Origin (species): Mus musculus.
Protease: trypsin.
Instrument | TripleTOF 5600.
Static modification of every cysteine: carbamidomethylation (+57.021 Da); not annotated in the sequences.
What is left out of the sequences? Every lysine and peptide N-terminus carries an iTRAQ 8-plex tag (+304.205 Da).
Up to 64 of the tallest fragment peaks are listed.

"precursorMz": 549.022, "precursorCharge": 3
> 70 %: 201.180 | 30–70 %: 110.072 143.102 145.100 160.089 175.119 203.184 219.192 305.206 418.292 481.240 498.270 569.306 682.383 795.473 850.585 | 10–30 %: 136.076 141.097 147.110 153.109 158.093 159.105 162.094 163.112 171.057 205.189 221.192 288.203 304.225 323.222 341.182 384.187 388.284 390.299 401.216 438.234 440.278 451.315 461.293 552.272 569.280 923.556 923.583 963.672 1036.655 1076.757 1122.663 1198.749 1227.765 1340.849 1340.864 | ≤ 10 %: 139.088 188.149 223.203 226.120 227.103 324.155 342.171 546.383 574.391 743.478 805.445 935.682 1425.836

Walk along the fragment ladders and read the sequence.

Precursor m/z 549.022 at 3+ works out to 1644.044 Da neutral mass.

From a start of water plus a proton (19.018), the y ions read from the C-terminal end:
y1 175.119: +156.101 = R
y3 401.216: +226.097 = possibly E + P
y4 498.270: +97.054 = P
y5 569.306: +71.036 = A
y6 682.383: +113.077 = L/I
y7 795.473: +113.090 = L/I
y8 1227.765: +432.292 = K(+304.21)
Subtract the last y ion from the whole peptide (MH+): 417.29 = L/I with the terminal +304.21

Take a proton (1.007) as the start and read the b series from the N-terminus:
b1 418.292: +417.285 = L/I with the terminal +304.21
b2 850.585: +432.293 = K(+304.21)
b3 963.672: +113.087 = L/I
b4 1076.757: +113.085 = L/I

Sequence with mass gaps: LKLLAP[226.097 Da]R. Mass does not tell L from I, so L stands for either.

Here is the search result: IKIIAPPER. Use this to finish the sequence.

The gap of 226.097 is PE, calculated 226.095.
Total: 1644.055 Da calculated, 1644.044 Da from the precursor.

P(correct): 99%
Assignments: 158.093 -> y1-NH3; 175.119 -> y1; 324.155 -> internal-PPE; 384.187 -> y3-NH3; 390.299 -> a1; 401.216 -> y3; 418.292 -> b1; 481.240 -> y4-NH3; 498.270 -> y4; 552.272 -> y5-NH3; 569.306 -> y5; 574.391 -> b5^2+; 682.383 -> y6; 795.473 -> y7; 850.585 -> b2; 935.682 -> a3; 963.672 -> b3; 1076.757 -> b4; 1227.765 -> y8